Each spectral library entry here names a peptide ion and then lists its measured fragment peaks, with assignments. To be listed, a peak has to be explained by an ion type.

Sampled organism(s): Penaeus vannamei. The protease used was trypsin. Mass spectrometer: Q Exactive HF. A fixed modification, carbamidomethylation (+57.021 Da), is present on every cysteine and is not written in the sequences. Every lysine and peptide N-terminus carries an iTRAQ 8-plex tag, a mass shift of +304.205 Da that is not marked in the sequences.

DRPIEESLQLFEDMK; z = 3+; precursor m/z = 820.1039
```
[101.071,2007] = Imm-Q
[102.055,1231] = Imm-E
[420.234,2576] = b1
[451.313,10000] = y1
[505.231,1557] = internal LFED
[522.782,981] = b6^2
[566.301,2567] = b7^2
[582.357,2821] = y2
[622.841,2004] = b8^2
[664.356,1205] = y8^2
[686.870,8786] = b9^2
[697.385,1788] = y3
[743.419,2414] = b10^2
[826.426,2152] = y4
[938.976,943] = b13^2
[973.502,1952] = y5
[1086.575,1124] = y6
[1244.684,1349] = b8
[1372.733,836] = b9
```
ID confidence: very high, 99%